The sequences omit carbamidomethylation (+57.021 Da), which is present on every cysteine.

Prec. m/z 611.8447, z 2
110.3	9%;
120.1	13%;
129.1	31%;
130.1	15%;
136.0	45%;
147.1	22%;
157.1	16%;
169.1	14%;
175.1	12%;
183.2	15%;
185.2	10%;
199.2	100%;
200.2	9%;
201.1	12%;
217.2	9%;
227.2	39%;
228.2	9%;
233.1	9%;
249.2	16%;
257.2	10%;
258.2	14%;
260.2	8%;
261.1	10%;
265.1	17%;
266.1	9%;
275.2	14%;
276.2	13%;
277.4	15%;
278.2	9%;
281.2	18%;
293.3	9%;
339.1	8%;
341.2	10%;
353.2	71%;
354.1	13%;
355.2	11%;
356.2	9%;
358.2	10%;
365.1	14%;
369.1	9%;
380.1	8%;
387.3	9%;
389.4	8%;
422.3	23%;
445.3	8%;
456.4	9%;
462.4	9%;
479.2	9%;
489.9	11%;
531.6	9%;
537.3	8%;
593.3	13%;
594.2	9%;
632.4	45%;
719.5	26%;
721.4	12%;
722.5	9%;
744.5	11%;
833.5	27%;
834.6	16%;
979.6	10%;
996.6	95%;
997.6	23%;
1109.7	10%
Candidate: IIYNSPIFQK - confident, 99%
PTMs: none; Calculated monoisotopic mass: 1221.6758 Da; Share of listed intensity explained: 49%; Cleavages seen: 8 of 9; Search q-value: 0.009; Protein match: Periplasmic chaperone PpiD (ppiD, P57550); Order not fixed by the main ion series: P6-I7
Peak assignments: 120.1 = imm. F, 129.1 = y1-H2O, 136.0 = imm. Y, 147.1 = y1, 199.2 = a2, 227.2 = b2, 257.2 = y2-H2O, 258.2 = y2-NH3, 275.2 = y2, 422.3 = y3, 632.4 = y5, 719.5 = y6, 833.5 = y7, 834.6 = y7 M+1, 996.6 = y8, 997.6 = y8 M+1, 1109.7 = y9

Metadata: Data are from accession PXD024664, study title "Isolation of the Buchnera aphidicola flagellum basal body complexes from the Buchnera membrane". Taxon: Buchnera aphidicola str. APS (Acyrthosiphon pisum). Tests a procedure to isolate flagellum basal body complexes from the membrane of the aphid endosymbiont Buchnera aphidicola. Samples were taken at five successive purification steps (lysate, pH 10, first spin, third spin, final pellet) and analysed by proteomics to follow the enrichment of flagellum-related proteins. Conditions of this sample: strain: APS (symbiont of Acyrthosiphon pisum); material: Buchnera cells isolated from pea aphids; host: Acyrthosiphon pisum line LSR1, 4th instar. Protein cleavage by trypsin. The mass spectrometer used for acquisition was Orbitrap Fusion. The fragment scans are low resolution (about ±0.5 m/z).